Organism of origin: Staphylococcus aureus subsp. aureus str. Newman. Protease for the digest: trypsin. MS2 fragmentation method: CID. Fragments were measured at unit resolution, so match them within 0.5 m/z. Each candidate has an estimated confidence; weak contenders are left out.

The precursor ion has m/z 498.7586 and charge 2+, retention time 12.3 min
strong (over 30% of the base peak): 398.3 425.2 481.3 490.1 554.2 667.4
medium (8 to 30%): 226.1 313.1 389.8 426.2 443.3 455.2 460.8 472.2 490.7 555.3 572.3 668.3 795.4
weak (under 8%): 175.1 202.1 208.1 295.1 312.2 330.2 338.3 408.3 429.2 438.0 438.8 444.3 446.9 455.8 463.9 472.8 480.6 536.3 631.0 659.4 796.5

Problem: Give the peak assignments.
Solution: y1 +R = 175.1, y2 +Y = 338.3, y3 +S = 425.2, y4 +E = 554.2, y5 +L = 667.4, y6 +K = 795.4, y6 2+ = 398.3, y7 2+ +N = 455.2, b2 +SN = 202.1, b3 +K = 330.2, b4 +L = 443.3, b5 +E = 572.3, b6 +S = 659.4, y4-H2O = 536.3, b3-H2O = 312.2, b3-NH3 = 313.1, prec-H2O 2+ = 490.1, prec-NH3 2+ = 490.7, b4 isotope = 444.3, y5 isotope = 668.3, y6 isotope = 796.5

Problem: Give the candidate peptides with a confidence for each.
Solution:
1) SNKLESYR, almost certain, 99%

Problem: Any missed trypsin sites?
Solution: 1 found, after K3.

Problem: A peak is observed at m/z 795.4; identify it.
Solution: The ion at m/z 795.4 is y6, corresponding to the last 6 residues (KLESYR), charge 1+.

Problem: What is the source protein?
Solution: DAHP synthetase-chorismate mutase (NWMN_1630, A0A0H3K927), residues 2 to 9.

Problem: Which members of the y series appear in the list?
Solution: y1, y2, y3, y4, y5, y6 and y7.